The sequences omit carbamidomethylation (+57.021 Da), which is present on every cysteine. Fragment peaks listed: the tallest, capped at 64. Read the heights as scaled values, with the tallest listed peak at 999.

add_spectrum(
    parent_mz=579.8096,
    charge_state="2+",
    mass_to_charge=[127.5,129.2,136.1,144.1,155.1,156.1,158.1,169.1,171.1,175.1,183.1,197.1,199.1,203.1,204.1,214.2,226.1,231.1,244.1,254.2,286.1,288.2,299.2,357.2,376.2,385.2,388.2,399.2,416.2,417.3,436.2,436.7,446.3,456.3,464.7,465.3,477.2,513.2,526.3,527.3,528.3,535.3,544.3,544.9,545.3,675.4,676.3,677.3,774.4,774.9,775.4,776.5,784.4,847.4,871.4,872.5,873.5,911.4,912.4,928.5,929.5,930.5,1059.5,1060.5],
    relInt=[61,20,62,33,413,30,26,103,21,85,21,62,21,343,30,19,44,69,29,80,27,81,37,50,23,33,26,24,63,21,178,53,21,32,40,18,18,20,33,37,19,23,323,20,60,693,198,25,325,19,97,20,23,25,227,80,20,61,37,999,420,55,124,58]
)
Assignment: VMGPVMQQLR, firm
Chemical formula: C49H87N15O13S2
Theoretical neutral mass: 1157.6049 Da
Error: -0.2 ppm
Share of listed intensity explained: 72%
Bond coverage: 8 of 9
Species: Trichodesmium erythraeum
Neutral mass: 1157.605 Da
Order not shown by the fragments: Q8-L9
Interpreted peaks: 175.1 is y1 | 416.2 is y3 | 544.3 is y4 | 675.4 is y5 | 774.4 is y6 | 436.2 is y7 2+ | 928.5 is y8 | 464.7 is y8 2+ | 1059.5 is y9 | 231.1 is b2 | 385.2 is b4 | 158.1 is y1-NH3 | 399.2 is y3-NH3 | 526.3 is y4-H2O | 527.3 is y4-NH3 | 911.4 is y8-NH3 | 203.1 is a2 | 357.2 is a4 | 288.2 is y2 or b3 | 871.4 is y7 or b8 | 417.3 is y3 isotope | 676.3 is y5 isotope | 912.4 is y8-NH3 isotope | 929.5 is y8 isotope | 1060.5 is y9 isotope

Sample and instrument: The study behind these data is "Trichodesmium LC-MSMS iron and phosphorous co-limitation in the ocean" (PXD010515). Sample from Trichodesmium erythraeum IMS101. Sample conditions: strain: IMS101. Protein digestion was performed with trypsin. Measurements were performed with Orbitrap Fusion as the instrument. Expect fragment mass errors of up to 0.5 m/z.